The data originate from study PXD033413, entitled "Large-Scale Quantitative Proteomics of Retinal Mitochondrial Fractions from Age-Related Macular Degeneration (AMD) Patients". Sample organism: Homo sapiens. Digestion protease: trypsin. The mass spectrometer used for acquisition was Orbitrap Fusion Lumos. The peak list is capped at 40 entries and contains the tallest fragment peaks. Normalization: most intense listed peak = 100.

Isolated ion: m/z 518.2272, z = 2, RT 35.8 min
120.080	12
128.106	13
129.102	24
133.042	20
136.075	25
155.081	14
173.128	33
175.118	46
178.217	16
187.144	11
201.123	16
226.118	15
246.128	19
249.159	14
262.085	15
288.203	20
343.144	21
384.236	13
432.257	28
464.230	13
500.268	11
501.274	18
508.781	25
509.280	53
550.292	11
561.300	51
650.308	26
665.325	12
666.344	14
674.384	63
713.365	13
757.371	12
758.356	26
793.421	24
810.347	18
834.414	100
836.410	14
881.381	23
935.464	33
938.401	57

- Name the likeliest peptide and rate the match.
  {"PGAC(cam)WMASR": 0.99}

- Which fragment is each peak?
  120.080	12 ?
128.106	13 ?
129.102	24 ?
133.042	20 immonium C(cam)
136.075	25 ?
155.081	14 b2+
173.128	33 ?
175.118	46 y1+
178.217	16 ?
187.144	11 ?
201.123	16 ?
226.118	15 b3+
246.128	19 ?
249.159	14 ?
262.085	15 ?
288.203	20 ?
343.144	21 ?
384.236	13 ?
432.257	28 ?
464.230	13 y4+
500.268	11 ?
501.274	18 ?
508.781	25 ?
509.280	53 ?
550.292	11 ?
561.300	51 ?
650.308	26 y5+
665.325	12 ?
666.344	14 ?
674.384	63 ?
713.365	13 ?
757.371	12 ?
758.356	26 ?
793.421	24 ?
810.347	18 y6+
834.414	100 ?
836.410	14 ?
881.381	23 y7+
935.464	33 ?
938.401	57 y8+

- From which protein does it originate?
  GPI ethanolamine phosphate transferase 3, catalytic subunit (PIGO, Q8TEQ8), residues 58 to 66.

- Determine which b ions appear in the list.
  b2 and b3.

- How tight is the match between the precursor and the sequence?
  -2.7 ppm, based on a calculated m/z of 518.2286.

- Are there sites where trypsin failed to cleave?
  There are none.